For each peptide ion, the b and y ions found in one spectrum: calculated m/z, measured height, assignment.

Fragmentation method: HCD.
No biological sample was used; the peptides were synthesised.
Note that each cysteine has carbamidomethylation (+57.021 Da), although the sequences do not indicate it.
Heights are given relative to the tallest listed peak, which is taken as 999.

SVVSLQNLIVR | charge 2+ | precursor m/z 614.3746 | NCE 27
175.119 110 y1
187.108 589 b2
274.187 150 y2
286.176 190 b3
371.732 20 y6^2
373.208 80 b4
387.271 130 y3
428.274 100 y7^2
471.790 50 y8^2
486.292 30 b5
500.355 70 y4
521.324 250 y9^2
614.398 270 y5
742.457 559 y6
841.478 40 b8
855.541 280 y7
942.573 999 y8
954.562 10 b9
1041.641 480 y9

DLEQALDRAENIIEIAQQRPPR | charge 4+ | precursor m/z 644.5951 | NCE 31
175.119 125 y1
229.118 421 b2
358.161 62 b3
426.744 31 y7^2
471.238 31 b8^2
483.286 172 y8^2
547.807 312 y9^2
557.257 47 b5
597.671 125 y15^3
604.349 562 y10^2
628.299 31 b11^2
636.013 203 y16^3
660.891 94 y11^2
673.708 453 y17^3
684.841 47 b12^2
697.387 827 y18^3
717.912 172 y12^2
740.073 812 y19^3
781.443 31 y6
782.434 78 y13^2
783.087 999 y20^3
817.952 62 y14^2
1012.506 47 b9
1141.548 31 b10
1255.591 31 b11

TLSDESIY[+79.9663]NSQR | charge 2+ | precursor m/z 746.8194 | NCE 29
175.119 80 y1
215.139 430 b2
302.171 80 b3
303.178 50 y2
390.210 90 y3
417.198 80 b4
430.687 20 y6^2
474.203 50 y7^2
504.252 180 y4
538.724 20 y8^2
546.241 60 b5
633.273 40 b6
696.296 30 y11^2
747.282 889 y5
860.366 330 y6
947.398 799 y7
1076.441 190 y8
1191.468 310 y9
1278.500 999 y10

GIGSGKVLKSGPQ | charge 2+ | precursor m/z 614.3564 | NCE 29
171.113 272 b2
228.134 91 b3
244.129 363 y2
301.151 182 y3
315.166 91 b4
388.183 182 y4
500.283 91 b6
500.793 272 y10^2
516.278 272 y5
529.304 999 y11^2
585.846 91 y12^2
599.351 272 b7
629.362 454 y6
712.435 272 b8
728.430 454 y7
856.525 91 y8
913.547 182 y9
984.584 91 b11
1057.600 272 y11

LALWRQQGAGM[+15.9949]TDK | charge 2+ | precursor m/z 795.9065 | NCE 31
147.113 999 y1
185.128 500 b2
262.140 874 y2
298.213 375 b3
363.187 749 y3
510.223 125 y4
541.299 250 b10^2
567.244 375 y5
638.281 250 y6
640.393 375 b5
695.303 500 y7
703.846 624 y12^2
722.854 375 b13^2
739.364 375 y13^2
768.452 250 b6
896.510 749 b7
951.420 125 y9
953.532 375 b8
1024.569 874 b9
1081.590 624 b10
1293.600 250 y11
1444.700 375 b13

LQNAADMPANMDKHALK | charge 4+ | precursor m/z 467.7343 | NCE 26
147.113 50 y1
242.150 80 b2
260.197 40 y2
298.698 20 y5^2
331.234 30 y3
356.193 60 b3
375.534 250 y10^3
419.214 20 y11^3
427.230 140 b4
478.753 70 y8^2
481.236 20 y13^3
498.267 30 b5
514.271 110 y9^2
562.798 999 y10^2
596.388 30 y5
613.294 280 b6
628.318 100 y11^2
685.831 120 y12^2
711.415 30 y6
721.350 40 y13^2
842.455 20 y7
956.498 60 y8
1027.535 30 y9

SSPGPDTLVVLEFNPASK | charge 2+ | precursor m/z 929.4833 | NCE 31
147.113 90 y1
175.071 20 b2
234.145 220 y2
272.124 20 b3
305.182 50 y3
329.146 30 b4
402.235 769 y4
516.278 250 y5
663.346 290 y6
755.357 40 b8
765.414 60 y14^2
792.389 360 y7
842.451 999 y16^2
854.425 50 b9
885.967 30 y17^2
905.473 599 y8
953.494 20 b10
1004.541 729 y9
1103.609 509 y10
1216.694 190 y11
1317.741 150 y12
1432.768 40 y13
1529.821 60 y14
1586.842 110 y15

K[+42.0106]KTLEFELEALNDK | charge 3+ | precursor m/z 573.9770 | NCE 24
147.113 20 y1
262.140 70 y2
299.208 40 b2
321.695 50 b5^2
345.177 20 y6^2
376.183 210 y3
395.229 190 b6^2
401.719 230 y7^2
459.750 599 b7^2
489.267 280 y4
513.340 40 b4
516.292 310 b8^2
539.774 80 y9^2
560.304 759 y5
580.814 220 b9^2
616.332 80 b10^2
642.382 320 b5
689.346 999 y6
787.409 10 b13^2
789.451 260 b6
802.430 729 y7
918.493 709 b7
931.473 170 y8
1031.577 120 b8
1078.542 50 y9
1231.657 20 b10

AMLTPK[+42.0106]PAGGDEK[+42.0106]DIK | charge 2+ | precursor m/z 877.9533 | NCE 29
147.113 20 y1
203.085 220 b2
260.197 50 y2
316.169 160 b3
375.224 20 y3
417.217 180 b4
536.269 50 y10^2
545.329 30 y4
621.322 100 y11^2
669.849 509 y12^2
674.372 50 y5
684.375 40 b6
720.372 200 y13^2
846.420 30 y7
903.442 100 y8
974.479 40 y9
1071.532 999 y10
1210.577 10 b12
1241.637 60 y11
1338.690 519 y12
1439.738 40 y13

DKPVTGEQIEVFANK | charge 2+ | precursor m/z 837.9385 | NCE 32
147.113 170 y1
244.129 380 b2
261.156 460 y2
332.193 340 y3
341.182 50 b3
428.214 50 b8^2
440.250 80 b4
479.261 609 y4
541.298 60 b5
549.277 50 b10^2
578.330 290 y5
598.320 20 b6
598.812 20 b11^2
618.317 60 y11^2
667.851 20 y12^2
672.346 20 b12^2
707.372 559 y6
707.864 50 b13^2
716.378 999 y13^2
727.362 50 b7
780.425 130 y14^2
820.456 210 y7
855.421 70 b8
948.515 180 y8
968.505 60 b9
1077.557 90 y9
1097.547 140 b10
1134.579 460 y10
1196.616 130 b11
1235.627 879 y11
1334.695 190 y12
1343.684 40 b12
1414.721 70 b13
1431.748 529 y13
1528.764 20 b14

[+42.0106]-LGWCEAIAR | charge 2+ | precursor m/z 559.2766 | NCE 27
175.119 140 y1
213.123 30 b2
246.156 170 y2
359.240 80 y3
360.179 120 y6^2
399.203 110 b3
430.277 110 y4
453.219 210 y7^2
481.729 150 y8^2
688.276 30 b5
719.350 999 y6
759.313 40 b6
905.430 70 y7
962.451 170 y8